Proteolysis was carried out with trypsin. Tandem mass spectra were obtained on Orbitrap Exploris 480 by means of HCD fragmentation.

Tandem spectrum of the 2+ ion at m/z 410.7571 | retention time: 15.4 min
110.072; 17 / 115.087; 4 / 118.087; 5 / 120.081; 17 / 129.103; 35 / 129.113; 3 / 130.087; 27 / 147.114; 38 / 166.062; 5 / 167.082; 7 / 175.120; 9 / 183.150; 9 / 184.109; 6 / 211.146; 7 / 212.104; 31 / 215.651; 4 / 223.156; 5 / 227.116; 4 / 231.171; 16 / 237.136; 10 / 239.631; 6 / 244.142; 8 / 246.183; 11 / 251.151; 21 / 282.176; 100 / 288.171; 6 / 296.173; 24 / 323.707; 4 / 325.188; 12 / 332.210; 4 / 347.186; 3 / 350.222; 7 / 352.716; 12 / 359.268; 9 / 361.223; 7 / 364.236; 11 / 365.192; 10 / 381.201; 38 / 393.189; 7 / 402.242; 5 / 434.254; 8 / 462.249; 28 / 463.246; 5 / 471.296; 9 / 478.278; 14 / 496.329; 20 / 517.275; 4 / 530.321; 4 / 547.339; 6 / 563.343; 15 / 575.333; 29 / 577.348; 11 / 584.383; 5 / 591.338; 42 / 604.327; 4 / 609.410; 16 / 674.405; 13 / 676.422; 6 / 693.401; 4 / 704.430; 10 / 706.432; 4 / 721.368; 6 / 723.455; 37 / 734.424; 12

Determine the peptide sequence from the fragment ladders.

The 2+ precursor at m/z 410.7571 corresponds to a neutral mass of 819.500 Da.

Reading the y ions from the C-terminus, with water plus a proton (19.018) as the start:
y1 147.114: +128.096 = K
y2 246.183: +99.069 = V
y3 359.268: +113.085 = L/I
y4 496.329: +137.061 = H
y5 609.410: +113.081 = L/I
y6 723.455: +114.045 = N
Remaining mass between the last y ion and MH+: 97.05 = P

b series, N-terminal residue first, counted from a proton (1.007):
b2 212.104: +211.097 = a gap (could be N + P, in either order)
b3 325.188: +113.084 = L/I
b4 462.249: +137.061 = H
b5 575.333: +113.084 = L/I
b6 674.405: +99.072 = V
From the last b ion to the whole peptide (MH+, less water): 128.09 = K

Record: peptide PNIHLVK, matched; mass 819.497 Da, calculated. Telling L from I takes more than these masses.

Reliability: high, 99%
Interpreted peaks: 110.072 Imm-H, 129.103 y1-H2O+, 130.087 y1-NH3+, 147.114 y1+, 184.109 a2+, 212.104 b2+, 246.183 y2+, 288.171 b5++, 325.188 b3+, 350.222 internal HLV, 359.268 y3+, 364.236 internal IHL, 402.242 precursor-NH3++, 434.254 a4+, 462.249 b4+, 478.278 internal NIHL, 496.329 y4+, 547.339 a5+, 575.333 b5+, 609.410 y5+, 674.405 b6+, 706.432 y6-NH3+, 723.455 y6+